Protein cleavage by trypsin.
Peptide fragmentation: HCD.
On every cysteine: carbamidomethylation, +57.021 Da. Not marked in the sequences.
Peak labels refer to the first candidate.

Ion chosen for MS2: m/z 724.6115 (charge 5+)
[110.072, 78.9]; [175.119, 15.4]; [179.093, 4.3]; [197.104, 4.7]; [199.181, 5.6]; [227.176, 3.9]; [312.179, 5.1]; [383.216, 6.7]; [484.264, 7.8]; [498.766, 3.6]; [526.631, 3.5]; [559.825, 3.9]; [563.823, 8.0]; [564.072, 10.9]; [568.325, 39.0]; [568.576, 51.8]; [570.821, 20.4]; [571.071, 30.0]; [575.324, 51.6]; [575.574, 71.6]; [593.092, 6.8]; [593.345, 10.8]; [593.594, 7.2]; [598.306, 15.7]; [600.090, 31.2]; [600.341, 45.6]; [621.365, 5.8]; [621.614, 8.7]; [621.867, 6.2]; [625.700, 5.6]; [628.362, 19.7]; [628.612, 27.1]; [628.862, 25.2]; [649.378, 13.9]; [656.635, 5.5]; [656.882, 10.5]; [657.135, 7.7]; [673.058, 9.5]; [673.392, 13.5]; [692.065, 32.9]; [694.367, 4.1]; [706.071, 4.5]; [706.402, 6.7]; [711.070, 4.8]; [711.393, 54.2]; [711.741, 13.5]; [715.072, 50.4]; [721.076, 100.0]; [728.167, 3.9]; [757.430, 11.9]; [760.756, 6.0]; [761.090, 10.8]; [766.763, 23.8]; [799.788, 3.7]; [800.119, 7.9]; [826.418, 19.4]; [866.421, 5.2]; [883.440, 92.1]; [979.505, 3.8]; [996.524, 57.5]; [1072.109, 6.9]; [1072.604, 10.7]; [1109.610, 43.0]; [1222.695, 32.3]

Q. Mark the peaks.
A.
- 175.119: y(1)+ +R
- 312.179: y(2)+ +H
- 383.216: y(3)+ +A
- 484.264: y(4)+ +T
- 598.306: y(5)+ +N
- 711.393: y(6)+ +L
- 826.418: y(7)+ +D
- 883.440: y(8)+ +G
- 996.524: y(9)+ +L
- 498.766: y(9)++
- 1109.610: y(10)+ +I
- 1222.695: y(11)+ +I
- 800.119: y(23)+++
- 526.631: b(12)+++
- 625.700: b(15)+++ +ALL
- 649.378: b(16)+++ +A
- 673.058: b(17)+++ +A
- 692.065: b(18)+++ +G
- 721.076: b(19)+++ +S
- 766.763: b(20)+++ +H
- 799.788: b(21)+++ +V
- 694.367: y(6)-NH3+
- 866.421: y(8)-NH3+
- 979.505: y(9)-NH3+
- 1072.109: b(19)-H2O++
- 1072.604: b(19)-NH3++
- 199.181: int. LL-CO
- 227.176: int. LL
- 110.072: immonium H
- 673.392: b(17)+++ iso1

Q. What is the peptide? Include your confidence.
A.
1. MRFYRLLQIRAEALLAAGSHVIILGDLNTAHR	99%